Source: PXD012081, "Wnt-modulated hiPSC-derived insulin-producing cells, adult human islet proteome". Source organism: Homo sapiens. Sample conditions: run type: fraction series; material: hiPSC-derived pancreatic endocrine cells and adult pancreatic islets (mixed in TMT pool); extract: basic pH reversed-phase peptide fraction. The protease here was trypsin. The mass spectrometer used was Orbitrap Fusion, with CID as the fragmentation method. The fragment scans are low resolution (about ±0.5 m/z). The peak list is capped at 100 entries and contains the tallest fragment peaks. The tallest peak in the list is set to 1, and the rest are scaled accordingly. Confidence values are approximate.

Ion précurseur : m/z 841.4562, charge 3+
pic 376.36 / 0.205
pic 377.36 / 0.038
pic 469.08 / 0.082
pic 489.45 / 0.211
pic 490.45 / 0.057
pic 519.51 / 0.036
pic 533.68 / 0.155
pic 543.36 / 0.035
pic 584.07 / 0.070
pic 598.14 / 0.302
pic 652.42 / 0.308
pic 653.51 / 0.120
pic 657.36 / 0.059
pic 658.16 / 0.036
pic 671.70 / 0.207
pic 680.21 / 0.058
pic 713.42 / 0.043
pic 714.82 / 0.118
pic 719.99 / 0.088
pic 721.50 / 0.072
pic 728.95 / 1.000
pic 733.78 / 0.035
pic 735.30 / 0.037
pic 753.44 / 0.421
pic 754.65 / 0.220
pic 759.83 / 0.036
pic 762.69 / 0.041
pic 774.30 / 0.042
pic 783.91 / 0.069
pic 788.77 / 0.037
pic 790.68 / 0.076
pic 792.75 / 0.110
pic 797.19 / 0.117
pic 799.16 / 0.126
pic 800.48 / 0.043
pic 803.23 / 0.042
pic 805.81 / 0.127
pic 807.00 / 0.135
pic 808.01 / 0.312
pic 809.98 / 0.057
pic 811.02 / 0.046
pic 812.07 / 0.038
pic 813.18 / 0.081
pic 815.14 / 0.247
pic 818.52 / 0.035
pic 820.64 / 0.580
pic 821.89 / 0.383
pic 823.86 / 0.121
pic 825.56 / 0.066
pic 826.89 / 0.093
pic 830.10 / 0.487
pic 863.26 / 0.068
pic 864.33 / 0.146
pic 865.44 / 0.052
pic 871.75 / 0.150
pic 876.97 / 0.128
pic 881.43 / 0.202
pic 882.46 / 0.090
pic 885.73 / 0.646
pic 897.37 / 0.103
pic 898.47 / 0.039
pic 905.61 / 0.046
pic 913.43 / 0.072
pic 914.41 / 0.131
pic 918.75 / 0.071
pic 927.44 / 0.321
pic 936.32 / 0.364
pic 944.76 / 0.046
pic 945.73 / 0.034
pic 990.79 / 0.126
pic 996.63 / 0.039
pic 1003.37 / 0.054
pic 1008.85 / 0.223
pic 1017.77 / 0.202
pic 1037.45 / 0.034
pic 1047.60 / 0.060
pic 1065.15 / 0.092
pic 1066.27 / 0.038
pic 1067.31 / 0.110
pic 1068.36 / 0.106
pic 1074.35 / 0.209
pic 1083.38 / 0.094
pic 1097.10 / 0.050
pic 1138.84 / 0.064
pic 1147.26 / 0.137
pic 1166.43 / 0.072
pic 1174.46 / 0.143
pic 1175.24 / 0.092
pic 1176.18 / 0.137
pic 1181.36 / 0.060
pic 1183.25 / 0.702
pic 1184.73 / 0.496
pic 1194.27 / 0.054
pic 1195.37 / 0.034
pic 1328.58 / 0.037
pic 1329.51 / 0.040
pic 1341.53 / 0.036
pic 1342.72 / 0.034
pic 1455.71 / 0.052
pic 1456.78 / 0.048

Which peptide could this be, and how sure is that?
[+229.1629]-GYK[+229.1629]EEEFNWQTYLK[+229.1629]
Confidence: almost certain, 99%

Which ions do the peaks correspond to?
376.36	y1
489.45	y2
652.42	y3
753.44	y4
881.43	y5
1328.58	y8
469.08	b4^2+
598.14	b6^2+
671.70	b7^2+
1455.71	b8
885.73	b10^2+
936.32	b11^2+
1017.77	b12^2+
1074.35	b13^2+
1047.60	b5-H2O
1065.15	b13-H2O^2+
490.45	y2 13C
653.51	y3 13C
882.46	y5 13C
1456.78	b8 13C

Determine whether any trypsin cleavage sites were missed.
The enzyme failed to cut after K3, giving a count of 1.

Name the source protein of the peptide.
Lethal(3)malignant brain tumor-like protein 3 (L3MBTL3, Q96JM7), residues 334 to 347.

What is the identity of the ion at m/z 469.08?
The peak at m/z 469.08 is the ion b4^2+, which here means the first 4 residues (GYKE), charge 2+.